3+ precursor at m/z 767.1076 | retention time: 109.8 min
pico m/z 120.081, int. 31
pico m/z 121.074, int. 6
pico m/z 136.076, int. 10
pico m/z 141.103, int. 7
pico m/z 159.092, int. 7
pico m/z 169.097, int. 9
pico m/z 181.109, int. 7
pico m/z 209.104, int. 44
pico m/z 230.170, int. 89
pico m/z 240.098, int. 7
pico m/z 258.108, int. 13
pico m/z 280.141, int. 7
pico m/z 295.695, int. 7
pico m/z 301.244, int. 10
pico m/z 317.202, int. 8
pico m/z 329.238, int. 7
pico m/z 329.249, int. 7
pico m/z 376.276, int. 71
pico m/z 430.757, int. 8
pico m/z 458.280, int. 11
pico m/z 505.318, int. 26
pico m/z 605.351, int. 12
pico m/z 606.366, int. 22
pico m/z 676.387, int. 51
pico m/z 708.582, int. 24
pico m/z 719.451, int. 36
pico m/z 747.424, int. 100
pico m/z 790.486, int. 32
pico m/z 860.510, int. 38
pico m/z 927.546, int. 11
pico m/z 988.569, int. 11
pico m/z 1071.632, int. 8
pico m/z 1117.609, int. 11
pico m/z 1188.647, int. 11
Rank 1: [+229.1629]-VEFAALQEALAHALTEK[+229.1629]
Confidence: confident
Modifications: a TMT 6/10/11-plex tag on the N-terminus and a TMT 6/10/11-plex tag on K17
Chemical formula: C99[13C]8H173N23[15N]2O30
Error: +0.9 ppm
Bonds covered: 15 of 16
Protein match: Nuclear mitotic apparatus protein 1 (Numa1, E9Q7G0)
Organism: Mus musculus
Measured neutral mass: 2298.301 Da
Annotation: imm F 120.081 | internal AH-28 181.109 | internal AH 209.104 | cleaved tag 230.170 | internal QE-18 240.098 | internal QE 258.108 | internal AHA 280.141 | a1 301.244 | b1 329.238 | y1 376.276 | b2 458.280 | y2 505.318 | b3 605.351 | y3 606.366 | b4 676.387 | y4 719.451 | b5 747.424 | y5 790.486 | b6 860.510 | y6 927.546 | b7 988.569 | b8 1117.609 | b9 1188.647

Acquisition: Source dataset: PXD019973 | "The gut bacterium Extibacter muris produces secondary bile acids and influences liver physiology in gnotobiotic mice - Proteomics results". Species: Mus musculus. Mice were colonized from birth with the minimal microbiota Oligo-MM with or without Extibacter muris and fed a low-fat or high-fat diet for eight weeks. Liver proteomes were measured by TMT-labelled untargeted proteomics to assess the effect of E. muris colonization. Sample details: material: liver. Cleaved with trypsin. The instrument used was Q Exactive HF.